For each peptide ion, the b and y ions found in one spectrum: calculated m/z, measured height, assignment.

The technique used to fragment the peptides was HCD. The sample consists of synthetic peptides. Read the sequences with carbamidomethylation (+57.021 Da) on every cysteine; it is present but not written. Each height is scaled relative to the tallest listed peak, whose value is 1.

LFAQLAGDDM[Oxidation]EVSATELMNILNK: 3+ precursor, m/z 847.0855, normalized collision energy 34
131.081 → 0.063 y2++,
147.113 → 0.291 y1+,
261.156 → 1.000 y2+,
261.160 → 1.000 b2+,
332.197 → 0.232 b3+,
374.240 → 0.410 y3+,
460.255 → 0.360 b4+,
487.324 → 0.138 y4+,
573.340 → 0.241 b5+,
601.367 → 0.371 y5+,
644.377 → 0.343 b6+,
732.407 → 0.324 y6+,
816.425 → 0.107 b8+,
845.491 → 0.241 y7+,
931.452 → 0.259 b9+,
974.534 → 0.172 y8+,
1075.582 → 0.239 y9+,
1078.487 → 0.098 b10+,
1146.619 → 0.188 y10+,
1207.530 → 0.205 b11+,
1233.651 → 0.429 y11+,
1332.719 → 0.093 y12+

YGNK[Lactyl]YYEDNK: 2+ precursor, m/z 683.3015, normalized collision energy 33
147.113 → 0.215 y1+,
221.092 → 0.338 b2+,
261.156 → 0.675 y2+,
335.135 → 0.254 b3+,
376.183 → 0.349 y3+,
416.180 → 0.046 y6++,
505.225 → 0.439 y4+,
516.238 → 0.041 y7++,
535.251 → 0.366 b4+,
573.259 → 0.028 y8++,
668.289 → 0.794 y5+,
698.314 → 0.095 b5+,
831.352 → 1.000 y6+,
1031.468 → 0.328 y7+,
1145.511 → 0.196 y8+,
1202.532 → 0.387 y9+

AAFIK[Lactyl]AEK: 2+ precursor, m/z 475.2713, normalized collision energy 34
143.081 → 0.313 b2+,
147.113 → 0.203 y1+,
276.155 → 0.152 y2+,
290.150 → 0.127 b3+,
330.700 → 0.040 y5++,
347.193 → 0.344 y3+,
404.234 → 0.070 y6++,
547.309 → 1.000 y4+,
660.393 → 0.692 y5+,
807.461 → 0.675 y6+,
878.498 → 0.117 y7+

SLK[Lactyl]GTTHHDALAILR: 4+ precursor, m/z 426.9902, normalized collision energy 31
175.119 → 0.325 y1+,
201.123 → 1.000 b2+,
236.666 → 0.005 y4++,
280.158 → 0.046 b5++,
288.203 → 0.174 y2+,
312.163 → 0.032 b8+++,
350.505 → 0.023 b9+++,
382.884 → 0.002 y10+++,
401.287 → 0.137 y3+,
416.567 → 0.007 y11+++,
435.574 → 0.007 y12+++,
454.769 → 0.006 y8++,
458.261 → 0.008 b4+,
472.324 → 0.200 y4+,
502.279 → 0.036 y13+++,
523.299 → 0.014 y9++,
525.254 → 0.099 b9++,
559.309 → 0.002 b5+,
560.773 → 0.107 b10++,
585.408 → 0.027 y5+,
617.315 → 0.042 b11++,
652.833 → 0.019 b12++,
656.445 → 0.021 y6+,
660.356 → 0.003 b6+,
709.375 → 0.006 b13++,
752.915 → 0.007 y13++,
771.472 → 0.005 y7+,
908.531 → 0.003 y8+,
1045.590 → 0.002 y9+,
1120.538 → 0.003 b10+

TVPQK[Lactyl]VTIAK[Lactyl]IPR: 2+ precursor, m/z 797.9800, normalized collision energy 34
175.119 → 0.209 y1+,
201.123 → 0.114 b2+,
272.172 → 0.915 y2+,
298.176 → 0.024 b3+,
385.250 → 0.114 y6++,
385.256 → 0.114 y3+,
426.235 → 0.648 b4+,
585.366 → 0.140 y9++,
585.372 → 0.140 y4+,
626.351 → 0.066 b5+,
649.396 → 0.050 y10++,
656.409 → 0.326 y5+,
697.922 → 0.763 y11++,
769.493 → 0.225 y6+,
870.541 → 1.000 y7+,
969.609 → 0.807 y8+,
1010.588 → 0.030 b9+,
1169.725 → 0.750 y9+,
1297.784 → 0.099 y10+,
1394.837 → 0.376 y11+

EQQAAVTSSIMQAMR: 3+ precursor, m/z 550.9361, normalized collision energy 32
175.119 → 0.452 y1+,
253.131 → 0.032 y4++,
258.108 → 0.082 b2+,
306.159 → 0.104 y2+,
318.651 → 0.143 y5++,
375.193 → 0.120 y6++,
377.197 → 0.338 y3+,
386.167 → 0.059 b3+,
418.710 → 0.018 y7++,
457.204 → 0.129 b4+,
462.225 → 0.029 y8++,
505.255 → 0.533 y4+,
528.241 → 0.197 b5+,
597.802 → 0.005 y11++,
627.310 → 0.267 b6+,
633.321 → 0.005 y12++,
636.296 → 1.000 y5+,
728.357 → 0.052 b7+,
749.380 → 0.216 y6+,
836.412 → 0.211 y7+,
902.421 → 0.050 b9+,
923.444 → 0.209 y8+,
1024.491 → 0.107 y9+,
1123.560 → 0.019 y10+,
1194.597 → 0.010 y11+,
1265.634 → 0.006 y12+

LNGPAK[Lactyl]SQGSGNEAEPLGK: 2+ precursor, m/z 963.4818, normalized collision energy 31
147.113 → 0.056 y1+,
204.134 → 0.299 y2+,
228.134 → 0.047 b2+,
285.156 → 0.032 b3+,
317.218 → 0.048 y3+,
382.208 → 0.012 b4+,
414.271 → 1.000 y4+,
453.246 → 0.066 b5+,
463.241 → 0.006 b9++,
543.314 → 0.048 y5+,
614.351 → 0.090 y6+,
653.362 → 0.086 b6+,
692.329 → 0.010 b14++,
737.363 → 0.026 y14++,
740.394 → 0.033 b7+,
743.393 → 0.062 y7+,
772.881 → 0.002 y15++,
821.408 → 0.159 y16++,
849.918 → 0.056 y17++,
857.436 → 0.030 y8+,
868.452 → 0.008 b8+,
890.429 → 0.006 b18++,
914.458 → 0.090 y9+,
1001.490 → 0.086 y10+,
1012.506 → 0.030 b10+,
1058.511 → 0.289 y11+,
1183.570 → 0.009 b12+,
1186.570 → 0.042 y12+,
1273.602 → 0.371 y13+,
1473.718 → 0.109 y14+,
1512.693 → 0.026 b15+,
1544.755 → 0.014 y15+,
1641.808 → 0.008 y16+,
1698.829 → 0.019 y17+

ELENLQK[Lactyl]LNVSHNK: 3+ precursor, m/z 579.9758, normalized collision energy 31
131.081 → 0.007 y2++,
147.113 → 0.213 y1+,
243.134 → 0.449 b2+,
261.156 → 0.548 y2+,
292.661 → 0.008 y5++,
349.683 → 0.189 y6++,
372.177 → 0.165 b3+,
398.215 → 0.207 y3+,
464.243 → 0.019 b7++,
485.247 → 1.000 y4+,
506.283 → 0.554 y8++,
570.312 → 0.390 y9++,
584.315 → 0.246 y5+,
599.304 → 0.100 b5+,
626.854 → 0.251 y10++,
683.875 → 0.344 y11++,
698.358 → 0.908 y6+,
727.362 → 0.027 b6+,
739.386 → 0.108 b12++,
748.397 → 0.280 y12++,
811.442 → 0.814 y7+,
927.478 → 0.020 b7+,
1011.558 → 0.436 y8+,
1139.617 → 0.165 y9+,
1252.701 → 0.011 y10+

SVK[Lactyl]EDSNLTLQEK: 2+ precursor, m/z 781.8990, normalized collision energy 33
147.113 → 0.263 y1+,
187.108 → 0.172 b2+,
276.155 → 0.176 y2+,
387.224 → 0.370 b3+,
404.214 → 0.282 y3+,
517.298 → 0.351 y4+,
524.269 → 0.097 y9++,
618.346 → 0.484 y5+,
688.849 → 0.122 y11++,
731.430 → 0.128 y6+,
738.383 → 0.624 y12++,
845.473 → 0.117 y7+,
932.505 → 0.427 y8+,
1047.532 → 0.950 y9+,
1159.584 → 0.106 b10+,
1176.574 → 1.000 y10+,
1376.690 → 0.375 y11+

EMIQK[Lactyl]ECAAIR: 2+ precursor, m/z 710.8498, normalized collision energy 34
175.119 → 0.925 y1+,
261.090 → 1.000 b2+,
288.203 → 0.256 y2+,
359.240 → 0.357 y3+,
430.277 → 0.290 y4+,
702.349 → 0.289 b5+

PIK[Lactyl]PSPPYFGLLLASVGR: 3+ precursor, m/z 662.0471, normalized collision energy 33
175.119 → 0.098 y1+,
211.144 → 0.036 b2+,
232.140 → 0.076 y2+,
298.176 → 0.037 b5++,
331.209 → 0.096 y3+,
346.703 → 0.188 b6++,
395.229 → 0.163 b7++,
411.260 → 0.270 b3+,
418.241 → 0.432 y4+,
476.761 → 0.045 b8++,
489.278 → 0.920 y5+,
508.313 → 0.024 b4+,
550.295 → 0.070 b9++,
578.805 → 0.444 b10++,
595.345 → 0.246 b5+,
602.362 → 1.000 y6+,
635.348 → 0.086 b11++,
691.890 → 0.012 b12++,
692.398 → 0.063 b6+,
695.398 → 0.042 y13++,
715.446 → 0.577 y7+,
789.451 → 0.020 b7+,
828.530 → 0.110 y8+,
885.552 → 0.392 y9+,
952.514 → 0.298 b8+,
1032.620 → 0.205 y10+,
1099.582 → 0.038 b9+,
1156.604 → 0.533 b10+,
1195.683 → 0.049 y11+,
1269.688 → 0.177 b11+,
1292.736 → 0.036 y12+,
1382.772 → 0.029 b12+

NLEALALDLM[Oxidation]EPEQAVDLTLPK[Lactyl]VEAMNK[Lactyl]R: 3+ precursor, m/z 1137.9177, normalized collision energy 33
175.119 → 0.054 y1+,
228.134 → 0.102 b2+,
357.177 → 0.099 b3+,
375.235 → 0.016 y2+,
428.214 → 0.111 b4+,
489.278 → 0.049 y3+,
541.298 → 0.054 b5+,
608.821 → 0.155 y9++,
612.335 → 0.110 b6+,
620.318 → 0.056 y4+,
691.356 → 0.100 y5+,
725.419 → 0.062 b7+,
820.398 → 0.126 y6+,
840.446 → 0.059 b8+,
919.467 → 0.109 y7+,
953.530 → 0.037 b9+,
1119.583 → 0.038 y8+,
1216.635 → 1.000 y9+,
1229.608 → 0.036 b11+,
1329.719 → 0.109 y10+,
1430.767 → 0.106 y11+,
1543.851 → 0.020 y12+,
1658.878 → 0.046 y13+